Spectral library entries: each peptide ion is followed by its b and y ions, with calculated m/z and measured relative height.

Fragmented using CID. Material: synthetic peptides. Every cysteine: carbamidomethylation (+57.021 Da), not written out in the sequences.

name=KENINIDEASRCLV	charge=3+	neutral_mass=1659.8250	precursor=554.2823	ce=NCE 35
Ion m/z,Relative,Ion
231.1703,17,y2
243.1396,3,b4++
258.1448,6,b2
274.1547,11,y4++
300.1610,4,b5++
317.6707,10,y5++
353.1892,33,y6++
356.7030,22,b6++
372.1878,3,b3
391.2010,67,y3
414.2165,28,b7++
417.7105,23,y7++
475.2240,30,y8++
478.7378,117,b8++
485.2718,200,b4
514.2563,151,b9++
531.7661,32,y9++
547.3021,49,y4
557.7724,3,b10++
588.7875,20,y10++
599.3148,41,b5
634.3341,154,y5
635.8229,193,b11++
702.3510,9,y12++
705.3712,76,y6
712.3988,33,b6
715.8383,680,b12++
766.8723,14,y13++
772.3803,999,b13++
827.4258,27,b7
834.4138,31,y7
949.4407,13,y8
956.4683,26,b8
1027.5055,5,b9
1062.5248,1,y9
//

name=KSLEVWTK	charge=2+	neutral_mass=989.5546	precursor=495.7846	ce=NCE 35
Ion m/z,Relative,Ion
147.1128,16,y1
216.1343,18,b2
248.1605,51,y2
267.1577,1,y4++
279.1683,1,b5++
329.2183,10,b3
331.6790,1,y5++
372.2080,1,b6++
388.2211,11,y6++
431.7371,3,y7++
434.2398,75,y3
458.2609,30,b4
533.3082,120,y4
557.3293,37,b5
662.3508,97,y5
743.4086,59,b6
775.4349,244,y6
844.4564,172,b7
862.4669,999,y7
//

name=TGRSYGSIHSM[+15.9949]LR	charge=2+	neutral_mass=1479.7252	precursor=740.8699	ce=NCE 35
Ion m/z,Relative,Ion
288.2030,2,y2
315.1775,5,b3
355.1668,1,b7++
386.7104,1,y6++
402.2096,2,b4
430.2263,1,y7++
435.2384,1,y3
480.2383,3,b9++
522.2704,2,y4
523.7543,3,b10++
540.2687,1,y9++
565.2729,6,b5
583.7848,1,y10++
597.2720,3,b11++
622.2944,2,b6
653.8141,4,b12++
659.3293,5,y5
661.8353,1,y11++
709.3264,999,b7
772.4134,1,y6
822.4105,5,b8
859.4454,1,y7
916.4669,4,y8
959.4694,6,b9
1046.5013,2,b10
1079.5303,3,y9
1166.5623,7,y10
1193.5367,1,b11
1306.6208,5,b12
//

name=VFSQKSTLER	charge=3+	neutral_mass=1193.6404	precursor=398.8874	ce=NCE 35
Ion m/z,Relative,Ion
175.1190,6,y1
209.1264,2,y3++
247.1441,122,b2
259.6503,2,y4++
295.6685,4,b5++
303.1663,5,y5++
304.1616,13,y2
334.1761,6,b3
339.1845,4,b6++
367.2138,9,y6++
389.7083,7,b7++
417.2456,21,y3
431.2431,11,y7++
446.2504,2,b8++
462.2347,2,b4
474.7591,999,y8++
510.7717,1,b9++
518.2933,10,y4
548.2933,246,y9++
590.3297,4,b5
605.3253,11,y5
677.3617,1,b6
733.4203,5,y6
778.4094,1,b7
861.4789,1,y7
891.4935,1,b8
//

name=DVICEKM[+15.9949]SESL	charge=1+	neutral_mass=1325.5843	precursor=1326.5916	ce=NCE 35
Ion m/z,Relative,Ion
435.2086,2,y4
488.2173,57,b4
582.2440,18,y5
617.2599,242,b5
710.3389,248,y6
745.3549,207,b6
839.3815,153,y7
892.3903,411,b7
979.4223,214,b8
999.4122,426,y8
1108.4650,999,b9
1112.4962,270,y9
1195.4969,402,b10
1211.5647,350,y10
//

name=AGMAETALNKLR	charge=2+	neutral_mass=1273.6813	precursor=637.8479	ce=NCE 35
Ion m/z,Relative,Ion
260.1064,110,b3
288.2030,165,y2
331.1435,116,b4
408.2585,91,y7++
416.2980,165,y3
460.1860,163,b5
472.7798,261,y8++
494.2500,80,b10++
508.2984,645,y9++
530.3409,931,y4
550.7921,118,b11++
561.2337,152,b6
573.8186,546,y10++
602.3293,546,y11++
632.2708,37,b7
643.4250,260,y5
714.4621,518,y6
745.3549,142,b8
815.5098,999,y7
859.3978,158,b9
944.5524,492,y8
987.4928,77,b10
1015.5895,294,y9
1100.5769,183,b11
1146.6300,102,y10
1203.6514,2,y11
//

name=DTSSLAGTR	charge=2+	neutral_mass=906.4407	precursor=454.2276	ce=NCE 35
Ion m/z,Relative,Ion
175.1190,47,y1
217.0819,335,b2
259.1583,4,y5++
276.1666,93,y2
302.6743,2,y6++
304.1139,31,b3
333.1881,893,y3
346.1903,80,y7++
391.1460,62,b4
396.7141,20,y8++
404.2252,999,y4
504.2300,366,b5
517.3093,261,y5
575.2672,523,b6
604.3413,253,y6
632.2886,56,b7
691.3734,859,y7
733.3363,37,b8
//

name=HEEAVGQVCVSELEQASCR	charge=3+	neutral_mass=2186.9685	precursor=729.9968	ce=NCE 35
Ion m/z,Relative,Ion
247.1130,2,y4++
267.1088,4,b2
311.1423,11,y5++
335.1496,260,y2
375.6636,7,y6++
376.1721,23,b7++
396.1514,13,b3
422.1816,637,y3
425.7063,17,b8++
432.2056,12,y7++
467.1885,11,b4
493.2188,379,y4
505.7216,43,b9++
555.2559,122,b10++
566.2569,81,b5
589.7772,55,y10++
598.7719,106,b11++
621.2773,210,y5
623.2784,39,b6
663.2932,233,b12++
719.3267,56,y12++
719.8352,360,b13++
750.3199,268,y6
751.3369,188,b7
784.3565,247,b14++
811.8667,46,y14++
848.3858,323,b15++
850.4053,93,b8
861.4009,21,y15++
863.4040,101,y7
883.9044,999,b16++
896.9194,16,y16++
927.4203,401,b17++
961.4407,16,y17++
992.4466,57,y8
1007.4357,153,b18++
1010.4360,43,b9
1025.9620,4,y18++
1079.4786,147,y9
1109.5044,84,b10
1178.5470,27,y10
1196.5365,14,b11
1325.5791,26,b12
1338.5776,19,y11
1438.6631,4,b13
//

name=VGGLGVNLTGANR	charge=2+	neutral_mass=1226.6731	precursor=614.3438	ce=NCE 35
Ion m/z,Relative,Ion
175.1190,5,y1
214.1186,60,b3
289.1619,65,y2
316.1797,1,y6++
327.2027,76,b4
360.1990,47,y3
373.2012,3,y7++
384.2242,138,b5
417.2205,424,y4
422.7354,2,y8++
451.2462,10,y9++
483.2926,244,b6
507.7882,89,y10++
518.2681,567,y5
536.2989,110,y11++
564.8096,106,y12++
597.3355,129,b7
631.3522,264,y6
710.4196,108,b8
745.3951,999,y7
811.4672,91,b9
844.4636,211,y8
868.4887,19,b10
901.4850,662,y9
939.5258,36,b11
1014.5691,13,y10
1053.5687,25,b12
1071.5906,13,y11
1128.6119,14,y12
//

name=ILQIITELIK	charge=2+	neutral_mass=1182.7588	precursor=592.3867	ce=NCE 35
Ion m/z,Relative,Ion
227.1754,285,b2
260.1969,154,y2
302.1892,1,y5++
355.2340,571,b3
358.7313,42,y6++
373.2809,156,y3
415.2733,4,y7++
468.3181,387,b4
479.3026,748,y8++
502.3235,342,y4
535.8446,144,y9++
581.4021,372,b5
603.3712,732,y5
682.4498,182,b6
716.4553,875,y6
811.4924,101,b7
829.5393,999,y7
924.5764,242,b8
957.5979,980,y8
1037.6605,288,b9
1070.6820,52,y9
//

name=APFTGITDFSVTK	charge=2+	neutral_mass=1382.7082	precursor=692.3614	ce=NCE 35
Ion m/z,Relative,Ion
248.1605,57,y2
316.1656,99,b3
347.2289,32,y3
348.6818,4,y6++
399.2056,88,y7++
417.2133,127,b4
434.2609,85,y4
455.7477,1,y8++
474.2347,72,b5
484.2584,3,y9++
581.3293,353,y5
587.3188,226,b6
608.3164,161,y11++
656.8428,725,y12++
696.3563,54,y6
797.4039,928,y7
803.3934,172,b8
910.4880,323,y8
950.4618,55,b9
967.5095,999,y9
1037.4939,25,b10
1068.5571,725,y10
1136.5623,47,b11
1215.6256,400,y11
1237.6100,35,b12
1312.6783,9,y12
//